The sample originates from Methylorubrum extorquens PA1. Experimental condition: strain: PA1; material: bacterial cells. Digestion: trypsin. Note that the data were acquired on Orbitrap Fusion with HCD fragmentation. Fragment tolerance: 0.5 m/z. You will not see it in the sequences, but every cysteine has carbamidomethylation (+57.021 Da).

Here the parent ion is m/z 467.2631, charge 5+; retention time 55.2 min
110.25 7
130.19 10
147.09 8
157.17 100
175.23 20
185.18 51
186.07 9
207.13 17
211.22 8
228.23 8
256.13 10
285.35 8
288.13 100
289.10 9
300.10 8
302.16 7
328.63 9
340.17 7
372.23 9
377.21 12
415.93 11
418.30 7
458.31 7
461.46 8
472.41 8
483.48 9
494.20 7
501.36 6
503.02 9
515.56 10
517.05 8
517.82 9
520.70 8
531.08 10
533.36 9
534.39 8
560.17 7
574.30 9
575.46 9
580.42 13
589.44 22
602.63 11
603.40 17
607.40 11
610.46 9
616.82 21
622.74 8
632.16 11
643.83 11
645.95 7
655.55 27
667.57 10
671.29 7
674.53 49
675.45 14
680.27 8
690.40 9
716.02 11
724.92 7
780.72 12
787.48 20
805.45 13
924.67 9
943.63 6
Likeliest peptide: AIALVQQHLHEAPHIASIDLR
Posterior probability: 99%
Modifications: none | Molecular formula: C104H170N32O29 | Theoretical neutral mass: 2331.2811 Da | Explained intensity: 45% | Cleavages seen: 8 of 20 | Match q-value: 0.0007 | Order not shown by the fragments: A1-I2, L4-P13, S17-D19
Peaks accounted for:
- Imm-H, 110.25
- a2 or y1-H2O, 157.17
- y1, 175.23
- b2, 185.18
- a3, 228.23
- b3, 256.13
- y2, 288.13
- y5^2, 302.16
- y5, 603.40
- y6, 674.53
- y6 iso1, 675.45
- y7, 787.48
- y8, 924.67